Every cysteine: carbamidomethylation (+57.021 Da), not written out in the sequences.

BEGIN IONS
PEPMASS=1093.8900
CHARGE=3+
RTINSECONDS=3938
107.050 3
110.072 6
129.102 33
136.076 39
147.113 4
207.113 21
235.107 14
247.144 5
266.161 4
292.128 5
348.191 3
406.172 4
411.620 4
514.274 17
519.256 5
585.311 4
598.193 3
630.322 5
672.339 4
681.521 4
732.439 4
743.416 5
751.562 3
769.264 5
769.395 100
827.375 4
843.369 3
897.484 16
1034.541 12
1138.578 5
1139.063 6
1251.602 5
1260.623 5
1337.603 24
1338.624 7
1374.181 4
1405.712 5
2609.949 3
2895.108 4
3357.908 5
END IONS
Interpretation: KIYQNIQDGSLDLNAAESGVQHKPSAPQGGR at M+1
Conf.: tentative
Could also be: KIYQNIQDGSLDLN[Deamidated]AAESGVQHKPSAPQGGR [doubtful]; KIYQNIQ[Deamidated]DGSLDLNAAESGVQHKPSAPQGGR [doubtful]
Organism: Homo sapiens
Observed mass: 3278.648 Da (M+1 peak)
Peaks accounted for, taking the likeliest candidate:
y5	514.274
y6	585.311
y7	672.339
y8	769.395
y9	897.484
y10	1034.541
y14	1405.712
y23^2	1138.578
y25-NH3^2	1251.602
b5-NH3	630.322
b6-NH3	743.416
b26-H2O^2	1374.181
HK internal	266.161
YQ internal	292.128
YQN internal	406.172
IYQN internal	519.256
immonium H	110.072
immonium Y	136.076

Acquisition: Sample organism: Homo sapiens. Sample details: material: peripheral blood mononuclear cells; treatment: inflammatory stimulation; extract: cytoplasmic protein fraction; method: Q Exactive, shotgun LC-MS/MS. Digestion: trypsin. Fragmentation was done with HCD.